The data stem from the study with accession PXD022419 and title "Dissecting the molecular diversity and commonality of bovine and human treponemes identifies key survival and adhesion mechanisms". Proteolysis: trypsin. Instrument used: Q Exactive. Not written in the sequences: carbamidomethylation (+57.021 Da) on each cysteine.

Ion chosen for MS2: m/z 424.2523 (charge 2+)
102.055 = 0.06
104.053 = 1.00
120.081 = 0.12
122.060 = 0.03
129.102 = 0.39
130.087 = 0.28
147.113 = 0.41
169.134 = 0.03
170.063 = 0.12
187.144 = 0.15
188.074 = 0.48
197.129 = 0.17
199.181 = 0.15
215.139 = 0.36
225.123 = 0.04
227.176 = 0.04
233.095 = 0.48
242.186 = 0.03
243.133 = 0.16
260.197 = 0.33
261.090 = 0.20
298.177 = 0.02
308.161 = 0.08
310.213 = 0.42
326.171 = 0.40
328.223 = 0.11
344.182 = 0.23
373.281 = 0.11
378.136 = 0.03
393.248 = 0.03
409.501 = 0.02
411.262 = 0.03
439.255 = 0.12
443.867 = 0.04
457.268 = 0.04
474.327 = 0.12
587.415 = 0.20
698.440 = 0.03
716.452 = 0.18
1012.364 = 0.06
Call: MELTLIK, probability 99%
Elemental formula: C38H70N8O11S
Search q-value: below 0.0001
Neutral mass: 846.490 Da
Order taken from the database: none
Peaks accounted for: y1 (147.113) | y2 (260.197) | y3 (373.281) | y4 (474.327) | y5 (587.415) | y6 (716.452) | b2 (261.090) | y1-H2O (129.102) | y1-NH3 (130.087) | y2-H2O (242.186) | y6-H2O (698.440) | a2 (233.095) | int LT-CO (187.144) | int LT-H2O (197.129) | int LI-CO (199.181) | int LT (215.139) | int EL-H2O (225.123) | int LI (227.176) | int EL (243.133) | int LTL-H2O (310.213) | int ELT-H2O (326.171) | int LTL (328.223) | int ELT (344.182) | int ELTL (457.268) | imm. E (102.055) | imm. M (104.053)